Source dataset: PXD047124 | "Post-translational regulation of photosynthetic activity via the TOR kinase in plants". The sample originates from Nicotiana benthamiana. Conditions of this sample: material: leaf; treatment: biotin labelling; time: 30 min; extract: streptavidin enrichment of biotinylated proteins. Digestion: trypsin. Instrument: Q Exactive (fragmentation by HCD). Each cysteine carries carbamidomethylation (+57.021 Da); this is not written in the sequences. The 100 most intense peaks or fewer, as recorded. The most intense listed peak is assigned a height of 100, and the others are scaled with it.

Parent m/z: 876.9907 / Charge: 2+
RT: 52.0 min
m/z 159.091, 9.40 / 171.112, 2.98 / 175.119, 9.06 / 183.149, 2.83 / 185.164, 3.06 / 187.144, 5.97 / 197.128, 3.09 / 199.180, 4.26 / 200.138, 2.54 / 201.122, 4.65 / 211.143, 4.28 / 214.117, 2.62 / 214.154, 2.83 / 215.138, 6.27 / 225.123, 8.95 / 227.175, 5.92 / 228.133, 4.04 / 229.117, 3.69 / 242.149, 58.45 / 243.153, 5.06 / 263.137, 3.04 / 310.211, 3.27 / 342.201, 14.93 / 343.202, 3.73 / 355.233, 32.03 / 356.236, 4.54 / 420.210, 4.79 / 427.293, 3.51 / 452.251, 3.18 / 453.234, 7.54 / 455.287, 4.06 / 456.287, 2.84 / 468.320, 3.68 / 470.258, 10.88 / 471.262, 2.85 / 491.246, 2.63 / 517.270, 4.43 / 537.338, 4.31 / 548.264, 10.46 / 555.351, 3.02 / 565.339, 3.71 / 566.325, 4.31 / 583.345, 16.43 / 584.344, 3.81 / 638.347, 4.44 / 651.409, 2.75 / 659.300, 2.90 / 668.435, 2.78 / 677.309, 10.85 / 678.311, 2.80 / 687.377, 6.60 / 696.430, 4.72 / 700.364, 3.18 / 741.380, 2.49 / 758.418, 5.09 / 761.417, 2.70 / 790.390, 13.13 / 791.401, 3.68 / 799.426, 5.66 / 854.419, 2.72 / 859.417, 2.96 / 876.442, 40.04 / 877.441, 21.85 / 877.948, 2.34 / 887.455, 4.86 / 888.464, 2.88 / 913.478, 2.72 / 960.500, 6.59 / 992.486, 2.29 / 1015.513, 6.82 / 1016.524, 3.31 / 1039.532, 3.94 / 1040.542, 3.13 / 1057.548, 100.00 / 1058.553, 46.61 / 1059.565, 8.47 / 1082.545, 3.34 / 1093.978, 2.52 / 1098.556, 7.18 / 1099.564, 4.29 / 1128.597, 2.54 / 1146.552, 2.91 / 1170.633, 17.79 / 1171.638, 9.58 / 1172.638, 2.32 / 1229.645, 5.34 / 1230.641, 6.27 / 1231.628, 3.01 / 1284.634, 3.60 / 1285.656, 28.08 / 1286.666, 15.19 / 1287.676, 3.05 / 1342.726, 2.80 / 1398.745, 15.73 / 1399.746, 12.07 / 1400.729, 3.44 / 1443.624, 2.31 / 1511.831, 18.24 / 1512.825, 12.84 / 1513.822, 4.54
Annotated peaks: 171.112 -> GI internal, 183.149 -> LP-CO internal, 199.180 -> LL-CO internal, 201.122 -> LD-CO internal, 211.143 -> LP internal, 214.154 -> a2, 225.123 -> b2-NH3, 227.175 -> LL internal, 229.117 -> LD internal, 242.149 -> b2, 243.153 -> b2 isotope, 342.201 -> LLD internal, 343.202 -> LLD internal isotope, 355.233 -> b3, 356.236 -> b3 isotope, 420.210 -> y4, 455.287 -> LLDL internal, 468.320 -> b4, 470.258 -> QLLD internal, 471.262 -> QLLD internal isotope, 491.246 -> y5, 548.264 -> y6, 555.351 -> a5, 565.339 -> b5-H2O, 566.325 -> b5-NH3, 583.345 -> b5, 584.344 -> b5 isotope, 659.300 -> y7-H2O, 668.435 -> a6, 677.309 -> y7, 678.311 -> y7 isotope, 696.430 -> b6, 790.390 -> y8, 960.500 -> y10, 1039.532 -> y11-H2O, 1040.542 -> y11-H2O isotope, 1057.548 -> y11, 1058.553 -> y11 isotope, 1059.565 -> y11 2nd isotope, 1170.633 -> y12, 1171.638 -> y12 isotope, 1172.638 -> y12 2nd isotope, 1285.656 -> y13, 1286.666 -> y13 isotope, 1287.676 -> y13 2nd isotope, 1398.745 -> y14, 1399.746 -> y14 isotope, 1511.831 -> y15, 1512.825 -> y15 isotope, 1513.822 -> y15 2nd isotope
Best match: IQLLDLPGIIEGASEGK, confident
Modifications: none
Cleavages seen: 11 of 16
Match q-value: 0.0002
Precursor neutral mass: 1751.967 Da
Residues whose order the peaks leave open: I1-Q2, G8-I9, S14-K17